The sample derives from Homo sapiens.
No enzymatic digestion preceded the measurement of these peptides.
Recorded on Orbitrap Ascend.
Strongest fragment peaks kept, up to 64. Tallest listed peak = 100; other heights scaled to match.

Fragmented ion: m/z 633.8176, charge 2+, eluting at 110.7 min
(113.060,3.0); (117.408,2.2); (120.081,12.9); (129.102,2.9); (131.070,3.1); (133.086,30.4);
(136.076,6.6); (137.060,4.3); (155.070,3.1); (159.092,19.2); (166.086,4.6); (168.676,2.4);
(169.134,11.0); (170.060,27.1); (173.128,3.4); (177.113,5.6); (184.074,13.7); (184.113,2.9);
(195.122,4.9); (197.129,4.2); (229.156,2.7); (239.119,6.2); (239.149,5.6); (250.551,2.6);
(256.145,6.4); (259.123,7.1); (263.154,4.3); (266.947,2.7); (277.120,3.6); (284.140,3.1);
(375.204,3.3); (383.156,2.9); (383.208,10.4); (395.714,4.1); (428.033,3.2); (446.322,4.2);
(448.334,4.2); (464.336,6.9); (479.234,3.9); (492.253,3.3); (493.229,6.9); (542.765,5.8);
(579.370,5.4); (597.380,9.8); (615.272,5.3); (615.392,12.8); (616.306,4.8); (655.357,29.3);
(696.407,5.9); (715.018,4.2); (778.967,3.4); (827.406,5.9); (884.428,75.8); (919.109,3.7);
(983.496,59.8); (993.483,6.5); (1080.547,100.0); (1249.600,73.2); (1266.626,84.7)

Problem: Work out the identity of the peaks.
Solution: y1 +F (166.086) | y5 (655.357) | y7 +GD (827.406) | y8 +G (884.428) | y9 +V (983.496) | y9^2 (492.253) | y10 +P (1080.547) | b2 +WP (284.140) | b3 +V (383.208) | b9-NH3^2 (493.229) | b10-NH3^2 (542.765) | a2 (256.145) | precursor (1266.626) | int. PV-CO (169.134) | int. PV (197.129) | immonium F (120.081) | immonium W (159.092)

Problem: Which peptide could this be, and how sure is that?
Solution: WPVGGDSRFVF (secure)

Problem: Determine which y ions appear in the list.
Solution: y1, y5, y7, y8, y9 and y10.

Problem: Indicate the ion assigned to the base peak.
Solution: It is y10 at m/z 1080.547: the last 10 residues (PVGGDSRFVF), charge 1+.

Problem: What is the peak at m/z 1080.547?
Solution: You are looking at y10 at m/z 1080.547, which corresponds to the last 10 residues (PVGGDSRFVF), charge 1+.